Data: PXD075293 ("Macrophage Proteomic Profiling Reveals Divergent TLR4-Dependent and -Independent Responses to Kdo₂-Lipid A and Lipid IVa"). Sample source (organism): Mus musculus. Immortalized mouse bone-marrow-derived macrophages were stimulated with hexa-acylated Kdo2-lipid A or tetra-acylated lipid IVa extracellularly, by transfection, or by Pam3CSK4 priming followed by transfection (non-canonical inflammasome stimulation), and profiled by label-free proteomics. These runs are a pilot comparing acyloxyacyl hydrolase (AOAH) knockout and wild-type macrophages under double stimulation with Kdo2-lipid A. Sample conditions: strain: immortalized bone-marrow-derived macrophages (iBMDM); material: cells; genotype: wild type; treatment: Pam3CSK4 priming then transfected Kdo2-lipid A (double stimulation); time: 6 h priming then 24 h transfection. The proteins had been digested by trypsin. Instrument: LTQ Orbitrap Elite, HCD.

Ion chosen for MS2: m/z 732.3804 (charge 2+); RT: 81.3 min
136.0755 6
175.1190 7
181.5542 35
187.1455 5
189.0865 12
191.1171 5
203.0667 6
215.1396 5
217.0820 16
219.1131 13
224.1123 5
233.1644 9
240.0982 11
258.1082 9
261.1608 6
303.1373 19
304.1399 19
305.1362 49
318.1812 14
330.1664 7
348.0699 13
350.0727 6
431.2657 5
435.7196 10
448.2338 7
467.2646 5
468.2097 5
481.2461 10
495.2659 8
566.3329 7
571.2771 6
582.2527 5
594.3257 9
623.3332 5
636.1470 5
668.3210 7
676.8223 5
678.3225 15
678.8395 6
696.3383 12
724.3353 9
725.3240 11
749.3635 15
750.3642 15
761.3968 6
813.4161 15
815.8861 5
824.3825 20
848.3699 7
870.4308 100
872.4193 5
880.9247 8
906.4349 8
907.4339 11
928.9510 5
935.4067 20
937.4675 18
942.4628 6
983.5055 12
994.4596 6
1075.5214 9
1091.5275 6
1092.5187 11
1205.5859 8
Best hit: FAVYLPPQAE[+57.0215]SGK
Assignment confidence: very low
Alternative assignments: FAVYLPPQAESGK[+57.0215] [very low]
Measured neutral mass: 1462.746 Da
Fragment annotation (first sequence): immonium Y 136.08, a2 191.12, b2 219.11, b3 318.18, y8++ 435.72, b4 481.25, a5 566.33, b5 594.33, y11++ 623.33, y8 870.43, y9 983.51